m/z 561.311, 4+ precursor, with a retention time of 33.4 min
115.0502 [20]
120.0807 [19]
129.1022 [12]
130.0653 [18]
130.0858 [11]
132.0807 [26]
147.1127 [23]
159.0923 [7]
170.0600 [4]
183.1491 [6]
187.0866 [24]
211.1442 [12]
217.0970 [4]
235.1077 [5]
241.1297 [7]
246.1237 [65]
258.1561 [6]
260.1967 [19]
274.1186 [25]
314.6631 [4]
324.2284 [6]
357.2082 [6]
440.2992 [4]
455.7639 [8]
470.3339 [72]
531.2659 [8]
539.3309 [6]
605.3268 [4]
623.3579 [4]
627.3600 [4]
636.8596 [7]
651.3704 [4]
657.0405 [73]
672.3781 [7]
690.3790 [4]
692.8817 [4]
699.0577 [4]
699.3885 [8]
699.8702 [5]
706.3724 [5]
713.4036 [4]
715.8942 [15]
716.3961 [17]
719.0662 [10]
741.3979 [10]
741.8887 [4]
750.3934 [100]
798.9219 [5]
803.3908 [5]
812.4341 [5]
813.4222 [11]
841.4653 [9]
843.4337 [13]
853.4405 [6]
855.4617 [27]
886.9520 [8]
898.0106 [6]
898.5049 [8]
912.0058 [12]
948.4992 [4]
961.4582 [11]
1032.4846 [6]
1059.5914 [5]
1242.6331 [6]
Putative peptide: SWTRPLASAGRPVFMDPLIK
ID confidence: 99%
Also possible: none found
Modifications: none
Elemental formula: C103H164N28O26S
Share of listed intensity explained: 53%
Bonds covered: 15 of 19
Taxon: Akkermansia muciniphila
Assigned peaks: imm F (120.0807) | y1-H2O (129.1022) | y1-NH3 (130.0858) | y1 (147.1127) | imm W (159.0923) | int. PL-CO (183.1491) | int. PL (211.1442) | a2 (246.1237) | int. TR (258.1561) | y2 (260.1967) | b2 (274.1186) | b5++ (314.6631) | int. PLI (324.2284) | y4 (470.3339) | b4 (531.2659) | y17+++ (623.3579) | y11++ (636.8596) | y18+++ (657.0405) | y12++ (672.3781) | b13++ (690.3790) | y13++ (715.8942) | y6 (716.3961) | y19+++ (719.0662) | b6 (741.3979) | b7 (812.4341) | b16++ (886.9520) | y9 (1059.5914)

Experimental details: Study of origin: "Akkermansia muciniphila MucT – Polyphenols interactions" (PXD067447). Derived from Akkermansia muciniphila ATCC BAA-835. Sample conditions: strain: MucT (ATCC BAA-835); material: cells; medium: basal medium; treatment: vehicle control; time: 21 h. enzyme=trypsin. For these measurements the instrument was Orbitrap Exploris 480 and fragmentation was done by HCD.